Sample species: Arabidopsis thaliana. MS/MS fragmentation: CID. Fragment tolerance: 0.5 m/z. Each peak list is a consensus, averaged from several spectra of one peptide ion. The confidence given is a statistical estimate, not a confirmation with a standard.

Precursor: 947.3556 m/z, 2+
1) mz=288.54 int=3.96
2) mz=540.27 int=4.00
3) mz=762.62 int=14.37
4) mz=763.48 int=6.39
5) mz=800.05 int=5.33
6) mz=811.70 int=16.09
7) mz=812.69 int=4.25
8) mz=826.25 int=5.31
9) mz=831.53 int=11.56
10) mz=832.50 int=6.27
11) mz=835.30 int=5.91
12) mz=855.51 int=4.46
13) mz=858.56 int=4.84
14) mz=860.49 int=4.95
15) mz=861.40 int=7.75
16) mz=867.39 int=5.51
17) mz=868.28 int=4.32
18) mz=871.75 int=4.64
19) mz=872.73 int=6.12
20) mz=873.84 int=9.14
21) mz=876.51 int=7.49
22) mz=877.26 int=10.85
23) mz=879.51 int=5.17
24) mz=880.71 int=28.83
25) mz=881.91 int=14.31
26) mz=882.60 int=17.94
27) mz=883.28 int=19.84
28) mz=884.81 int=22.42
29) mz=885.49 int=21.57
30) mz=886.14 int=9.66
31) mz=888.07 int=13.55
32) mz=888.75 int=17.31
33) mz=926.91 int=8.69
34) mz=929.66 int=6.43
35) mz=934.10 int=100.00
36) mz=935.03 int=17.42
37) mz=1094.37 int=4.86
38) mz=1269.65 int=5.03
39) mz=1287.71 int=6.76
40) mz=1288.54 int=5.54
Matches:
1. SSHVES(ph)EEESES(ph)ELK(me2) (less likely)
2. SSHVES(ph)EEES(ph)ESELK(me2) (less likely)
3. S(ph)SHVESEEESES(ph)ELK(me2) (less likely)
4. S(ph)SHVESEEES(ph)ESELK(me2) (less likely)
Marked peaks under the best match: b5 at 540.27 | y13-H3PO4++ or b14-H3PO4++ at 811.70 | y7-H3PO4 at 831.53 | y7-H3PO4 isotope at 832.50 | b8-H3PO4 at 867.39 | b9 at 1094.37